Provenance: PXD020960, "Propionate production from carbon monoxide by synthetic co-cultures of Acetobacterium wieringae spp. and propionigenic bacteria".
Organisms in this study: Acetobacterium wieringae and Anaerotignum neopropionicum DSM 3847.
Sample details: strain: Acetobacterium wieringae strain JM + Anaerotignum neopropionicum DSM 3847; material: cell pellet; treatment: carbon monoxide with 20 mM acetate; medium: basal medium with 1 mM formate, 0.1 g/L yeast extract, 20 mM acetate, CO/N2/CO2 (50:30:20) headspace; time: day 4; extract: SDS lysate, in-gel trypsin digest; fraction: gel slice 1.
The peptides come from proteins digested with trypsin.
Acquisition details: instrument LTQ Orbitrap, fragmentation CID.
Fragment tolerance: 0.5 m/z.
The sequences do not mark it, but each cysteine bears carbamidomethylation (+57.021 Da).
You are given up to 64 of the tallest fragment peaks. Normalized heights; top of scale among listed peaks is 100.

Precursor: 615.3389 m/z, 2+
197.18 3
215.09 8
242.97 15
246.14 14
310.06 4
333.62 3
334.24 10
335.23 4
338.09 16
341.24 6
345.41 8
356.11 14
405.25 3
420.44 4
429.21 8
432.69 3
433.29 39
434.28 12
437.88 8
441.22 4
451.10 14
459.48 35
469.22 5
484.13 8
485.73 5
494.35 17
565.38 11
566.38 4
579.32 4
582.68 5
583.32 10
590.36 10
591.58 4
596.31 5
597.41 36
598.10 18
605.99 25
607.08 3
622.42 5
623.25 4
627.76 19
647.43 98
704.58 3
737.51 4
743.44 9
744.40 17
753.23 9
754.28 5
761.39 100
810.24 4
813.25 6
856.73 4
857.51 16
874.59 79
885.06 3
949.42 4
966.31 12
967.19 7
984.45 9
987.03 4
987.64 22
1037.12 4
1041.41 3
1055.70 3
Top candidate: ELILNGMNVAR (0.99)
Calculated monoisotopic mass: 1228.6598 Da
Explained intensity: 62%
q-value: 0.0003
Observed mass: 1228.663 Da
Order not shown by the fragments: E1-L2
Assignments:
y7 761.39
y6 647.43
y8 874.59
y4 459.48
y9 987.64
y9 2+ 494.35
y7-NH3 744.40
y8-NH3 or a8 857.51
b3-H2O 338.09
b2 242.97
y2 246.14
b3 356.11
b5-H2O 565.38
b5 583.32
y5 590.36
a7 or y7-H2O 743.44
b9 984.45
y3 345.41
a2 215.09
y8 2+ 437.88
b6-H2O 622.42
b4 469.22
b10 1055.70